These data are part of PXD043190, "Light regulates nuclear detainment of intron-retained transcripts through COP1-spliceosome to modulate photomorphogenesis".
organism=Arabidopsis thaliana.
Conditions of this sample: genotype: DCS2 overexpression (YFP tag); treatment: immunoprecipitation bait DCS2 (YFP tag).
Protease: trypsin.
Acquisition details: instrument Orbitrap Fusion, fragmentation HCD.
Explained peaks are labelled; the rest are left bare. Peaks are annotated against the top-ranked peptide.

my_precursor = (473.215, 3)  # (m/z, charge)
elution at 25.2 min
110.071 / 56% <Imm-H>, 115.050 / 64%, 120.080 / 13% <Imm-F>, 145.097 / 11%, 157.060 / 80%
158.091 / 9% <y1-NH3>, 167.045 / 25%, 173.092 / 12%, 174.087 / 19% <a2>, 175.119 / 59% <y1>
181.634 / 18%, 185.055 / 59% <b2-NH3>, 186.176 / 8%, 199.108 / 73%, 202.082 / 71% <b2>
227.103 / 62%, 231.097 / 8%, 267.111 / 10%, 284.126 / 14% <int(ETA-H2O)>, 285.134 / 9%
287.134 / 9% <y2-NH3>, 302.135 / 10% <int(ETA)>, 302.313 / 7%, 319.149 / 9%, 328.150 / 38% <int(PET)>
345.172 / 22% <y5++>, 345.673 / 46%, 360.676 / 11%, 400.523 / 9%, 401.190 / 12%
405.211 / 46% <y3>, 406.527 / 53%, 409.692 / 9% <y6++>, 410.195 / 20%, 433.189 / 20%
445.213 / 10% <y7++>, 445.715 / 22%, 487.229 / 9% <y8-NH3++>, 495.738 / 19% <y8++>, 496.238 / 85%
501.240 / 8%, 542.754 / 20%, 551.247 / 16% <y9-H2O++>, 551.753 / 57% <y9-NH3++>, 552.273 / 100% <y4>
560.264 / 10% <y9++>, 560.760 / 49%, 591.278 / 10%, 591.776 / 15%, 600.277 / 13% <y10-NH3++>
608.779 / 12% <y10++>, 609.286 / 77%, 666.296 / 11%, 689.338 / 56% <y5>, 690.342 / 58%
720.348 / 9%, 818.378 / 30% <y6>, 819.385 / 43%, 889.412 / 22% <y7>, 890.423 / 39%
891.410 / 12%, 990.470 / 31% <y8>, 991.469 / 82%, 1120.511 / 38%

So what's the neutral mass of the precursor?
The m/z less the proton mass (1.00728), all multiplied by 3, is 1416.623 Da.

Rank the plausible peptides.
SNPETAEHFTER (99%)

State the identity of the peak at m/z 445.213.
The m/z 445.213 peak is y7++, meaning the last 7 residues (AEHFTER), charge 2+.

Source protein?
Ankyrin repeat domain-containing protein 2A (AKR2A, Q9SAR5), residues 140 to 151 (not unique: other genes encoding it, 2).

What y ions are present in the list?
y1, y3, y4, y5, y6, y7, y8, y9 and y10.

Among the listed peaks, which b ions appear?
b2.